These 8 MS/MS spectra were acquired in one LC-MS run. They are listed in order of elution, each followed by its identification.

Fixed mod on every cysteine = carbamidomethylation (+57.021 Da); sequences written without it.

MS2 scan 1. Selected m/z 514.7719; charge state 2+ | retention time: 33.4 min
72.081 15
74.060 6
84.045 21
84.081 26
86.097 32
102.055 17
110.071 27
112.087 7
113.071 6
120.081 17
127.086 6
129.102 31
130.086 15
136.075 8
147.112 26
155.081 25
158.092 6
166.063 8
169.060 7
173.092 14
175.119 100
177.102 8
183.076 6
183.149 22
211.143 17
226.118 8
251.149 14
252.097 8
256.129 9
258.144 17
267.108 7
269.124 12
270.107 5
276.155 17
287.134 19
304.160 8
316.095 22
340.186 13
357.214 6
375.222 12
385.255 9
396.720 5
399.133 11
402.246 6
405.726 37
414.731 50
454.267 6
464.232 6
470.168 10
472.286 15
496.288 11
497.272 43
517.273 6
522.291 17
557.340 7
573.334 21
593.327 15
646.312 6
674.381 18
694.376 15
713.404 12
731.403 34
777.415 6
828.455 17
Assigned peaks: imm. T at 74.060, imm. E-H2O at 84.045, imm. L/I at 86.097, a1 at 102.055, imm. R-NH3 at 112.087, y1-NH3 at 158.092, a2 at 173.092, y1 at 175.119, b2-H2O at 183.076, int APG at 226.118, int PGT at 256.129, y3 at 385.255, y8-H2O++ at 405.726, y8++ at 414.731, y4 at 472.286, y5 at 573.334, y6 at 674.381, y7 at 731.403, y8 at 828.455
Sequence: EAPGTTSPLR - 99%
Chemical formula: C43H73N13O16 | Precursor mass error: -0.6 ppm | Bonds covered: 7 of 9 | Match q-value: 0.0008 | Organism: Mus musculus

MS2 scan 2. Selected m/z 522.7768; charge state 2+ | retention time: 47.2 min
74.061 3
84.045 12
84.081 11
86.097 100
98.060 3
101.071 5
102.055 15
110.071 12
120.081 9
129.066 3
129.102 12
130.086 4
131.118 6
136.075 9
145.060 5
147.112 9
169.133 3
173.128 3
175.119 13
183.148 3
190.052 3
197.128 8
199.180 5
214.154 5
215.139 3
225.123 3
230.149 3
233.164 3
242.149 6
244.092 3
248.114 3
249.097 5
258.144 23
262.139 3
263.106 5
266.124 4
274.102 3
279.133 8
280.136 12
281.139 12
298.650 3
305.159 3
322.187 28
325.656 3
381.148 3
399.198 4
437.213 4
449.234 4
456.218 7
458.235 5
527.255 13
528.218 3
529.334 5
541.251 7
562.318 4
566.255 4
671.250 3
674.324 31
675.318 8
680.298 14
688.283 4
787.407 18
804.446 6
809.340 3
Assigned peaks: imm. K-NH3 at 84.081, imm. L/I at 86.097, int AG-CO at 101.071, imm. H at 110.071, imm. F at 120.081, int AG at 129.066, y1-H2O at 129.102, y1-NH3 at 130.086, b2 at 145.060, y1 at 147.112, a3 at 230.149, b3 at 258.144, y2 at 262.139, int AGHD at 381.148, y3 at 399.198, y4 at 456.218, y5 at 527.255, y6 at 674.324, y7 at 787.407
Sequence: SGIIFAGHDK - 99%
Chemical formula: C47H73N13O14 | Precursor mass error: -0.9 ppm | Bonds covered: 8 of 9 | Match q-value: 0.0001 | Organism: Mus musculus
Likely also present: QHAFGM(+15.99)AENEDFR [z=3] - y1 at 175.119, b2 at 266.124, y2 at 322.187, y3 at 437.213, b5 at 541.251, y4 at 566.255, y5 at 680.298, b6 at 688.283, y6 at 809.340

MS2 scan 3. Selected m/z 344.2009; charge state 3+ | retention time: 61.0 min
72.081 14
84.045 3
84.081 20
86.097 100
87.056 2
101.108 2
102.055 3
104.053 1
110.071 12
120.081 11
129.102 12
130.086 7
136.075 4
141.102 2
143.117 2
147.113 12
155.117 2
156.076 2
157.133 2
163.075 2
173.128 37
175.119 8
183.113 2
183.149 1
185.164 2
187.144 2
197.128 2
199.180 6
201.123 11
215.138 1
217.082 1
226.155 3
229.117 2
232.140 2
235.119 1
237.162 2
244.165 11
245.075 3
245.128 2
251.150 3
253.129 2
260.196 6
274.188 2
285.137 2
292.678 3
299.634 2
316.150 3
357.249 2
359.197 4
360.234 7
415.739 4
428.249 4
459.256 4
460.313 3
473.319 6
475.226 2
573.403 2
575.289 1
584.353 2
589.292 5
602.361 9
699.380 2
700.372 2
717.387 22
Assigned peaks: imm. E-H2O at 84.045, imm. K-NH3 at 84.081, imm. L/I at 86.097, imm. K at 101.108, imm. E at 102.055, y1-H2O at 129.102, y1-NH3 at 130.086, y1 at 147.113, a2 at 173.128, b2-H2O at 183.113, b2 at 201.123, int DE-CO at 217.082, int LD at 229.117, y4++ at 237.162, int DE at 245.075, y5-H2O++ at 292.678, int SLD at 316.150, y6++ at 359.197, y3 at 360.234, y7++ at 415.739, y8++ at 459.256, y4 at 473.319, y5-H2O at 584.353, y5 at 602.361, y6-H2O at 699.380, y6 at 717.387
Sequence: LSLDELGRK - 99%
Chemical formula: C44H79N13O15 | Precursor mass error: -1.0 ppm | Bonds covered: 7 of 8 | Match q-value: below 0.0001 | Organism: Mus musculus

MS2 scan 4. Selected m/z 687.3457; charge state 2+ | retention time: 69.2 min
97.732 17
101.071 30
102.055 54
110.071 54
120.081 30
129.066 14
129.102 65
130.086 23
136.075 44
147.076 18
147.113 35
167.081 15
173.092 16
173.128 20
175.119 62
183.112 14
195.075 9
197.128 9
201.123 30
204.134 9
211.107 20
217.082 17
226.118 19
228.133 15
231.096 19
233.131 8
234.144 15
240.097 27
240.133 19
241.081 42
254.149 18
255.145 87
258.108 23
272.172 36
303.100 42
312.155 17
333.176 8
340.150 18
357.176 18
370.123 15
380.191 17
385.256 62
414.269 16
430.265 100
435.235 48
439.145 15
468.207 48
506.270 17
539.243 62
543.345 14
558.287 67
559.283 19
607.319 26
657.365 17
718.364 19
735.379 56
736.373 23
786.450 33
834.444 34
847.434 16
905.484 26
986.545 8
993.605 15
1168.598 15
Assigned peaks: a1 at 102.055, y1-H2O at 129.102, y1-NH3 at 130.086, y1 at 147.113, a2 at 231.096, b2-H2O at 241.081, b3-H2O at 370.123, y4 at 430.265, y5 at 543.345, y7 at 786.450, y9 at 986.545
Sequence: EEESLENIPSVK - 90%
Chemical formula: C58H96N14O24 | Precursor mass error: +3.4 ppm | Bonds covered: 5 of 11 | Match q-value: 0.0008 | Organism: Mus musculus

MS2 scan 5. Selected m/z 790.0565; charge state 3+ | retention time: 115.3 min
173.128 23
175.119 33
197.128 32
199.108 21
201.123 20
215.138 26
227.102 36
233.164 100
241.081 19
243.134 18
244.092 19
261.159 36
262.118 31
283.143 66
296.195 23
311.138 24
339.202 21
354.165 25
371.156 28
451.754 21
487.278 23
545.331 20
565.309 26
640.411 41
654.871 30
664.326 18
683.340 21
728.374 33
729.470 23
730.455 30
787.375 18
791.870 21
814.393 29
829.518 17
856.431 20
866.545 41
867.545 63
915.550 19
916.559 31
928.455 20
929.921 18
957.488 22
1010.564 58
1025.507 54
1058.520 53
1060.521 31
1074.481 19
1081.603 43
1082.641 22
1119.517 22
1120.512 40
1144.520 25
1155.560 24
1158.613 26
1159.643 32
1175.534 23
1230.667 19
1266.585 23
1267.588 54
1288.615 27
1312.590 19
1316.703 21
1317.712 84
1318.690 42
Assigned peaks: y1 at 175.119, y5 at 565.309, y12-H2O++ at 683.340, y6 at 728.374, y7 at 856.431, b9 at 928.455, y9 at 1058.520
Sequence: QPSLSAACLGPEVTTQYGGLYR - 90%
Chemical formula: C103H162N28O34S | Precursor mass error: -2.2 ppm | Bonds covered: 6 of 21 | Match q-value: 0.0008 | Organism: Mus musculus

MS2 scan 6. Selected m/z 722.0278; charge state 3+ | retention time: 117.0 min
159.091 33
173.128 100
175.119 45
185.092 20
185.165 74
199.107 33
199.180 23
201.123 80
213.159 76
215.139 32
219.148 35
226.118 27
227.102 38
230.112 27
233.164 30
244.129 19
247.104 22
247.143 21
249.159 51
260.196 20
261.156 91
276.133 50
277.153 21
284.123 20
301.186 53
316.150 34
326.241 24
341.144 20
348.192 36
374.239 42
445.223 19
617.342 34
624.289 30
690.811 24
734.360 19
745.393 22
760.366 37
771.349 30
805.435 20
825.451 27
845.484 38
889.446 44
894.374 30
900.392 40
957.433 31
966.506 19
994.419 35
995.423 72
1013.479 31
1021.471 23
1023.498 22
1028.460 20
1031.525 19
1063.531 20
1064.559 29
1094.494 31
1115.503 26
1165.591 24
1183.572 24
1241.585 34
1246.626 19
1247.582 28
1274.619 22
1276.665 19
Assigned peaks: imm. W at 159.091, a2 at 185.165, b2 at 213.159, y2-NH3 at 244.129, y2 at 261.156, b3 at 326.241, y3 at 374.239, y5 at 617.342, y10++ at 624.289, y6 at 745.393, y8 at 1021.471, y10-CH4SO at 1183.572, y10 at 1247.582
Sequence: VLLFQTQSPEEM(+15.99)QGWINK - 90%
Chemical formula: C97H150N24O30S | Precursor mass error: -2.5 ppm | Bonds covered: 8 of 17 | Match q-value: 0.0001 | Organism: Mus musculus

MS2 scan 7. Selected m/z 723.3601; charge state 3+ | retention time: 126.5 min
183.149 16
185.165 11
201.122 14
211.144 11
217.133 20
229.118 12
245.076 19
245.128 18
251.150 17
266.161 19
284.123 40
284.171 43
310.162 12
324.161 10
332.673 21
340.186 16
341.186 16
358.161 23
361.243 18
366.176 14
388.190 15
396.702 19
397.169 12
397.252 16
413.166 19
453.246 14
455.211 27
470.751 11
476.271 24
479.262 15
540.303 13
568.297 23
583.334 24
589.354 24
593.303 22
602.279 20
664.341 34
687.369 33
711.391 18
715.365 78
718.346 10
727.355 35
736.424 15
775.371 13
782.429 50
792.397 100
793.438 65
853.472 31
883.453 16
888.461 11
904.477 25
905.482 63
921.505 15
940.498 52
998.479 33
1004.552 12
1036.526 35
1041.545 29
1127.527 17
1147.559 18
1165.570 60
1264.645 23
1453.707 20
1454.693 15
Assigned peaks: a2 at 217.133, b2 at 245.128, y2-H2O at 266.161, int PAD at 284.123, y2 at 284.171, int PLE at 340.186, int LED at 358.161, y3 at 397.252, int PADE at 413.166, int PLED at 455.211, y8++ at 470.751, int PLEDI at 568.297, y4 at 583.334, b5 at 602.279, a6 at 687.369, y5 at 711.391, b6 at 715.365, y13-H2O++ at 718.346, y13++ at 727.355, y6 at 782.429, y7 at 853.472, b8 at 883.453, y8 at 940.498, b9 at 998.479, y9 at 1041.545, b10 at 1127.527, y13 at 1453.707
Sequence: FPLEDIPADETSAAQWLHK - 99%
Chemical formula: C99H146N24O31 | Precursor mass error: -0.1 ppm | Bonds covered: 13 of 18 | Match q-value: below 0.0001 | Organism: Mus musculus
Likely also present: LHDINAQLVEDQGFLDTLK [z=3] - b2 at 251.150, y3 at 361.243, b3 at 366.176, y4 at 476.271, b4 at 479.262, y5 at 589.354, b5 at 593.303, b6 at 664.341, y6 at 736.424, b7 at 792.397, y7 at 793.438, b8 at 905.482, y8 at 921.505, b9 at 1004.552, y9 at 1036.526, y10 at 1165.570, y11 at 1264.645

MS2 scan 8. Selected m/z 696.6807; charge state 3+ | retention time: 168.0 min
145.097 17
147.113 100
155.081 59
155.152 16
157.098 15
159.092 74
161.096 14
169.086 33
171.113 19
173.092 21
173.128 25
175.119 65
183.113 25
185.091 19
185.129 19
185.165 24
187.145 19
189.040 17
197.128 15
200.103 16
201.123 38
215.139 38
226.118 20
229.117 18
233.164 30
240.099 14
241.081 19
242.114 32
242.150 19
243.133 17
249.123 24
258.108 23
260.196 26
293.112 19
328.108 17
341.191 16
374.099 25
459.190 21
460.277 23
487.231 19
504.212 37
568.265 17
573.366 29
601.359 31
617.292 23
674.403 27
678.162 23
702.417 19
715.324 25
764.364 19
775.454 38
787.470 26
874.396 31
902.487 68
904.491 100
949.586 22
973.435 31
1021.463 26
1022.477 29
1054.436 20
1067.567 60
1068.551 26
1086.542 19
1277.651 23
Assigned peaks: y1 at 147.113, y2 at 260.196, b3-NH3 at 374.099, y4 at 460.277, b4 at 504.212, y5 at 573.366, b5 at 617.292, y6 at 674.403, y7 at 775.454, b7 at 874.396, y8 at 904.491, b8 at 1021.463, y9 at 1067.567
Sequence: QM(+15.99)DLLQEFYETTLEALK - 99%
Chemical formula: C93H146N20O32S | Precursor mass error: +3.3 ppm | Bonds covered: 11 of 16 | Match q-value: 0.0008 | Organism: Mus musculus

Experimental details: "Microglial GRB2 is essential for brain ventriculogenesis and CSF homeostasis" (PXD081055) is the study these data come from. Source species: Mus musculus. Whole brain lysed in RIPA, reduced, alkylated, chloroform/methanol precipitated, LysC/trypsin digested, C18 desalted; nanoLC (nanoACQUITY C18, 180 min gradient) on Q Exactive Plus, data-dependent top-20 HCD, label-free quantification. The sample: material: whole brain; genotype: wild type (Grb2 fl/fl control). The peptides come from proteins digested with trypsin. Setup: Q Exactive Plus, HCD.